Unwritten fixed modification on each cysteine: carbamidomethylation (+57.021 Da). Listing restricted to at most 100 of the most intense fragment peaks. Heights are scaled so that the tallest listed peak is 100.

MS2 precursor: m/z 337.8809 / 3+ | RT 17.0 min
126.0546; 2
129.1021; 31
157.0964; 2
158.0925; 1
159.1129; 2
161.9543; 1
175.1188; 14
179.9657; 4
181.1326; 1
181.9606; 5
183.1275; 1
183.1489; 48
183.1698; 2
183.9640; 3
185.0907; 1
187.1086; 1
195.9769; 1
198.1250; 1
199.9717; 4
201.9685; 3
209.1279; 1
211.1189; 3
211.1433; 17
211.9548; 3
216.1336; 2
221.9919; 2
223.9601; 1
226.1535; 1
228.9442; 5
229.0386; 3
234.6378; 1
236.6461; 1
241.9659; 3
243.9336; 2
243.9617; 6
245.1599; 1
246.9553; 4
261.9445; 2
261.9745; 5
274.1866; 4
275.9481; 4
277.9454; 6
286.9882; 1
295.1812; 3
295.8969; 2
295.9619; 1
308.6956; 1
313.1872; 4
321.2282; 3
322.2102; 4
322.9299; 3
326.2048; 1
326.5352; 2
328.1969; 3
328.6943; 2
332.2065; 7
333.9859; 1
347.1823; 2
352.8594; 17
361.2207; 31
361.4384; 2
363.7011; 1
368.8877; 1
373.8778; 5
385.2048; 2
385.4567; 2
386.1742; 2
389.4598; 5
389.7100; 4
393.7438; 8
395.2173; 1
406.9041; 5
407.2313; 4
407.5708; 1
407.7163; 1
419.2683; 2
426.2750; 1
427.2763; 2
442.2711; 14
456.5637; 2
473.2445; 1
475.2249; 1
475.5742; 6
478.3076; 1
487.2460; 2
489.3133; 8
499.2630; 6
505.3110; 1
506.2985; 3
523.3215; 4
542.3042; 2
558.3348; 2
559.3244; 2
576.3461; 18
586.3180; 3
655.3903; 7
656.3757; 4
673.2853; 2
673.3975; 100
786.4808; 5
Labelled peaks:
175.1188	y1 +R
274.1866	y2 +V
361.2207	y3 +S
489.3133	y4 +K
245.1599	y4^2+
576.3461	y5 +S
673.3975	y6 +P
786.4808	y7 +L
393.7438	y7^2+
442.2711	y8^2+ +P
295.1812	y8^3+
226.1535	b2 +KP
523.3215	b5 +LPS
158.0925	y1-17
236.6461	y4-17^2+
558.3348	y5-18
559.3244	y5-17
655.3903	y6-18
656.3757	y6-17
328.1969	y6-18^2+
209.1279	b2-17
321.2282	b3-18
322.2102	b3-17
505.3110	b5-18
506.2985	b5-17
332.2065	precursor-17^3+
157.0964	internal PS-28
159.1129	internal SV-28
183.1489	internal PL-28
185.0907	internal PS
187.1086	internal SV
198.1250	internal SK-18
211.1433	internal PL
216.1336	internal SK
313.1872	internal PSK
Candidates, best first:
1) KPLPSKSVR | near certain, 99%
Modified residues: none
Chemical formula: C45H82N14O12
Precursor mass error: -2.8 ppm
Protein: Microtubule-associated protein 1B (MAP1B, P46821)
Location: 550-558
Organism: Homo sapiens
Measured neutral mass: 1010.621 Da
Residues whose order the peaks leave open: none

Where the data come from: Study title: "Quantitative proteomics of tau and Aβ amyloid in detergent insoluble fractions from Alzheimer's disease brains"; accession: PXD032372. The analysed material came from Homo sapiens. Recorded for this sample: material: frontal cortex; clinical group: Alzheimer's disease. Enzymatic digestion was performed using Lys-N. The instrument in this experiment was Orbitrap Eclipse; ions were fragmented by HCD.